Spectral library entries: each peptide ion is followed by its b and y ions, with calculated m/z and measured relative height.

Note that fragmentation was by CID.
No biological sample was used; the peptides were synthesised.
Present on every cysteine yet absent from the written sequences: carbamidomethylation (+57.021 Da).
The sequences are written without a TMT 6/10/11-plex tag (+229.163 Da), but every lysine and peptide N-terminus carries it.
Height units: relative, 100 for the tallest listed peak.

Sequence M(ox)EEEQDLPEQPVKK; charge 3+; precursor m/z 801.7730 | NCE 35
[367.270,2] y2²⁺
[376.276,8] y1
[377.206,2] b1
[465.331,30] y4²⁺
[506.248,3] b2
[529.360,29] y5²⁺
[593.882,1] y6²⁺
[635.291,5] b3
[642.408,76] y7²⁺
[698.950,100] y8²⁺
[733.534,6] y2
[756.464,6] y9²⁺
[764.333,7] b4
[820.493,7] y10²⁺
[832.602,3] y3
[885.014,10] y11²⁺
[892.392,3] b5
[929.655,41] y4
[949.535,11] y12²⁺
[1007.419,49] b6
[1014.522,16] b13²⁺
[1057.713,10] y5
[1120.503,31] b7
[1186.756,2] y6
[1283.809,12] y7
[1346.598,8] b9
[1474.657,4] b10

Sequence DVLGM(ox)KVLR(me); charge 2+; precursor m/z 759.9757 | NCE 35
[345.197,13] b1
[379.776,1] y4²⁺
[401.287,2] y3
[444.266,7] b2
[538.347,3] y7²⁺
[557.350,14] b3
[559.836,5] b6²⁺
[587.881,100] y8²⁺
[609.370,5] b7²⁺
[614.371,5] b4
[665.912,3] b8²⁺
[905.580,2] y5
[962.602,5] y6
[1075.686,4] y7
[1118.664,1] b6
[1174.754,4] y8
[1217.733,2] b7
[1330.817,6] b8

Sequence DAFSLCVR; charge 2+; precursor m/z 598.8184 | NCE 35
[175.119,11] y1
[274.187,10] y2
[345.197,66] b1
[416.234,38] b2
[434.218,7] y3
[547.302,12] y4
[563.303,40] b3
[634.334,28] y5
[650.335,56] b4
[763.419,59] b5
[781.403,41] y6
[852.440,100] y7
[923.449,66] b6
[1022.518,26] b7

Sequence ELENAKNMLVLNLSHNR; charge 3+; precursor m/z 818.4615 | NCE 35
[289.162,3] y2
[313.672,1] y5²⁺
[359.213,31] b1
[370.694,3] y6²⁺
[426.221,5] y3
[427.236,1] y7²⁺
[472.297,10] b2
[476.770,1] y8²⁺
[513.253,17] y4
[572.342,33] b6²⁺
[601.339,26] b3
[626.337,9] y5
[629.364,32] b7²⁺
[694.884,79] b8²⁺
[715.382,12] b4
[740.380,32] y6
[751.426,100] b9²⁺
[786.419,54] b5
[800.960,53] b10²⁺
[834.482,9] y12²⁺
[853.464,41] y7
[857.502,32] b11²⁺
[870.001,9] y13²⁺
[914.524,46] b12²⁺
[927.022,32] y14²⁺
[952.532,35] y8
[971.066,32] b13²⁺
[991.544,19] y15²⁺
[1014.582,18] b14²⁺
[1048.086,45] y16²⁺
[1065.616,24] y9
[1083.111,5] b15²⁺
[1140.133,62] b16²⁺
[1143.677,4] b6
[1196.657,18] y10
[1310.700,12] y11
[1388.761,3] b8
[1600.913,1] b10

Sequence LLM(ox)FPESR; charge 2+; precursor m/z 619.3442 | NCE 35
[175.119,1] y1
[244.627,3] y4²⁺
[262.151,100] y2
[343.254,22] b1
[448.221,2] y7²⁺
[456.338,18] b2
[488.246,9] y4
[603.374,13] b3
[635.315,8] y5
[750.442,18] b4
[782.350,5] y6
[895.434,10] y7
[976.538,48] b6
[1063.570,4] b7

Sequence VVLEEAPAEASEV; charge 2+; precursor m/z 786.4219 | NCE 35
[247.129,1] y2
[329.239,3] b1
[334.161,4] y3
[405.198,4] y4
[428.307,4] b2
[534.241,5] y5
[541.391,6] b3
[670.434,7] b4
[702.330,39] y7
[773.368,8] y8
[799.476,20] b5
[870.513,100] b6
[902.410,3] y9
[967.566,1] b7
[1031.453,3] y10
[1038.603,16] b8
[1144.537,2] y11
[1167.646,16] b9
[1238.683,14] b10
[1243.605,1] y12
[1325.715,8] b11

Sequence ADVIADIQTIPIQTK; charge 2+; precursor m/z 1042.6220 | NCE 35
[376.276,3] y1
[416.234,14] b2
[477.323,5] y2
[515.303,9] b3
[605.382,6] y3
[628.387,10] b4
[699.424,7] b5
[814.451,37] b6
[815.519,100] y5
[927.535,15] b7
[928.603,17] y6
[1029.651,9] y7
[1055.593,10] b8
[1156.641,10] b9
[1157.709,17] y8
[1269.725,18] b10
[1270.793,30] y9
[1385.820,6] y10
[1456.857,9] y11
[1479.862,2] b12
[1569.941,3] y12
[1607.921,1] b13
[1669.010,3] y13

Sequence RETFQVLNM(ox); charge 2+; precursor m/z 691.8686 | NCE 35
[280.096,6] y2
[393.180,6] y3
[446.248,6] b5²⁺
[495.782,19] b6²⁺
[515.314,6] b2
[552.324,38] b7²⁺
[609.346,100] b8²⁺
[891.489,6] b5
[990.557,19] b6
[1103.641,25] b7

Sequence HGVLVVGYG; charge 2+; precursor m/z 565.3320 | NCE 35
[239.103,7] y2
[296.124,7] y3
[318.705,5] b4²⁺
[367.229,2] b1
[368.239,27] b5²⁺
[395.193,14] y4
[417.774,26] b6²⁺
[446.284,100] b7²⁺
[494.261,3] y5
[523.319,6] b3
[527.816,35] b8²⁺
[636.403,7] b4
[735.471,25] b5
[834.540,24] b6
[891.561,12] b7